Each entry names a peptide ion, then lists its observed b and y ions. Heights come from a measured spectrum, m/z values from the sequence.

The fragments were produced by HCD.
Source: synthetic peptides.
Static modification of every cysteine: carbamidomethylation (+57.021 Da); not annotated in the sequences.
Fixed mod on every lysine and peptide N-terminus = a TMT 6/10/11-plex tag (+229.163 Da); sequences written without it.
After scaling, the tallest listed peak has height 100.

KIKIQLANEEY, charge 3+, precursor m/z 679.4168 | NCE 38
182.081; I=77.3 y1,
294.218; I=10.7 b1(2+),
311.124; I=2.7 y2,
350.760; I=4.0 b2(2+),
529.389; I=36.0 b3(2+),
585.931; I=30.7 b4(2+),
587.428; I=14.7 b1,
649.960; I=100.0 b5(2+),
700.512; I=5.3 b2,
706.502; I=53.3 b6(2+),
742.021; I=38.7 b7(2+),
799.042; I=66.7 b8(2+),
863.563; I=32.0 b9(2+),
928.085; I=8.0 b10(2+),
1057.770; I=1.3 b3,
1170.854; I=1.3 b4,
1298.913; I=1.3 b5

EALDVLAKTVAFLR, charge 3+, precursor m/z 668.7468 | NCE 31
175.119; I=37.5 y1,
359.213; I=12.5 b1,
649.908; I=25.0 b8(2+),
658.361; I=62.5 b4,
673.940; I=100.0 y10(2+),
700.432; I=12.5 b9(2+),
749.966; I=12.5 b10(2+),
757.429; I=12.5 b5,
785.484; I=37.5 b11(2+),
823.514; I=25.0 y13(2+),
859.019; I=37.5 b12(2+),
915.561; I=37.5 b13(2+)

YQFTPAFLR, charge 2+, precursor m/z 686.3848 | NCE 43
175.119; I=100.0 y1,
288.203; I=15.0 y2,
393.234; I=57.0 b1,
521.292; I=80.0 b2,
603.361; I=42.0 y5,
668.361; I=54.0 b3,
704.409; I=8.0 y6,
769.408; I=73.0 b4,
851.477; I=18.0 y7,
937.498; I=31.0 b6,
979.536; I=16.0 y8

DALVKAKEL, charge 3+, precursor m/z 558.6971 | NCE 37
345.197; I=76.0 b1,
416.234; I=37.0 b2,
493.326; I=34.0 b5(2+),
523.852; I=28.0 y5(2+),
528.845; I=19.0 b6(2+),
529.318; I=51.0 b3,
573.387; I=31.0 y6(2+),
618.402; I=23.0 y3,
628.387; I=35.0 b4,
629.929; I=44.0 y7(2+),
665.447; I=100.0 y8(2+),
689.440; I=36.0 y4,
1046.697; I=6.0 y5